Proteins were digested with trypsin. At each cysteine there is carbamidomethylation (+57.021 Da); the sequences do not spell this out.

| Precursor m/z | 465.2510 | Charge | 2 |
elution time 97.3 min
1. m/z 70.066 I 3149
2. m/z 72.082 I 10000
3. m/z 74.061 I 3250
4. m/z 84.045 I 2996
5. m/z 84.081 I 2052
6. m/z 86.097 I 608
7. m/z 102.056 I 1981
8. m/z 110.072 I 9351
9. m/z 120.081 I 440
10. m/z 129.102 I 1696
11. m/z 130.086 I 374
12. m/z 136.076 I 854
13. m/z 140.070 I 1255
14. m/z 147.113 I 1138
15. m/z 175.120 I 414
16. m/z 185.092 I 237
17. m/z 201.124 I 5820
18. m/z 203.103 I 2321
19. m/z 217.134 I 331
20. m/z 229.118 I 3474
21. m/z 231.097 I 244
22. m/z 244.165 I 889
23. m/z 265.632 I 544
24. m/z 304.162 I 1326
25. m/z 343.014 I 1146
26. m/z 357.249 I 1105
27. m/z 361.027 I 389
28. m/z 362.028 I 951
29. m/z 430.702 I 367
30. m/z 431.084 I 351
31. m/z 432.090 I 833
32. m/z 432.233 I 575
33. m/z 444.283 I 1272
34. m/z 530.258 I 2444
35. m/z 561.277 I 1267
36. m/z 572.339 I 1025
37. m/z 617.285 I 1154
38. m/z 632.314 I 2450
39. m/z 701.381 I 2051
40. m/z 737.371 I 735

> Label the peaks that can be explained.
147.113 -> y1, 357.249 -> y3, 444.283 -> y4, 572.339 -> y5, 701.381 -> y6, 229.118 -> b2, 129.102 -> y1-H2O, 130.086 -> y1-NH3, 201.124 -> a2, 185.092 -> internal SP, 70.066 -> Imm-P, 72.082 -> Imm-V, 84.045 -> Imm-E-H2O, 84.081 -> Imm-K-NH3, 86.097 -> Imm-L/I, 102.056 -> Imm-E

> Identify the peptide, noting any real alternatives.
VEEQSPLK
P(correct): 99%
Probable co-eluting peptide: RQFEAM[Oxidation]SPEER/3 at m/z 465.88, with 175.120 -> y1, 304.162 -> y2, 432.233 -> b3, 530.258 -> y4, 561.277 -> b4, 617.285 -> y5, 632.314 -> b5